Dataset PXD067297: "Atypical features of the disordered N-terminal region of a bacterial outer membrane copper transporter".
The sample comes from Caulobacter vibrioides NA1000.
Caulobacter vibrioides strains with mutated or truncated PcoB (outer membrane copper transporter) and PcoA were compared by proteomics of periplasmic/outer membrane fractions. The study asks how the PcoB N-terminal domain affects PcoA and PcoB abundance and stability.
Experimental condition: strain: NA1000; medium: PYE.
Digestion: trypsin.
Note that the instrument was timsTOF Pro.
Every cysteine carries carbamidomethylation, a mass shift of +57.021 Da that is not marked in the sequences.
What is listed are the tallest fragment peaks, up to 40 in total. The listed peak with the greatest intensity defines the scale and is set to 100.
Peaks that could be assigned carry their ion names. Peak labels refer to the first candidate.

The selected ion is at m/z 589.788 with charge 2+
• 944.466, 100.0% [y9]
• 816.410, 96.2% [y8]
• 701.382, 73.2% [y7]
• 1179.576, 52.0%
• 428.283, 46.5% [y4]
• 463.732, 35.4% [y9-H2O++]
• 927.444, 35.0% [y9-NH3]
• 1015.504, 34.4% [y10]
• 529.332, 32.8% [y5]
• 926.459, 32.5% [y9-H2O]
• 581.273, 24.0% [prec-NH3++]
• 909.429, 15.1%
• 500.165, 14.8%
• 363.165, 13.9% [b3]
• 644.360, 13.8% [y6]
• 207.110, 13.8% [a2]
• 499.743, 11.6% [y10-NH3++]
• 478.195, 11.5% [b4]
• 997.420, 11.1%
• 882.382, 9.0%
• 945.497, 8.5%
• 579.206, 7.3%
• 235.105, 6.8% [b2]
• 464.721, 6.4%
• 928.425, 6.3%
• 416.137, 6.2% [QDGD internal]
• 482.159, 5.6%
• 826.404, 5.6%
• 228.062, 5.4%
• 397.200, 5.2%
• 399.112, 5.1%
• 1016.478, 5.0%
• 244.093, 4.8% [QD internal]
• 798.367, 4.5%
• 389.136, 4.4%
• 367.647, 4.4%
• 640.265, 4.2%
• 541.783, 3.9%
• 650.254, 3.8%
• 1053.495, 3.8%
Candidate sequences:
  YAQDGDTPALK 99%
Modified residues: none
Chemical formula: C51H79N13O19
Explained intensity: 76%
Bond coverage: 7 of 10
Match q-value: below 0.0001
From protein: Outer membrane protein (CCNA_03678, A0A0H3CFM0)
Position in protein: 163-173
Taxon: Caulobacter vibrioides
Precursor neutral mass: 1177.561 Da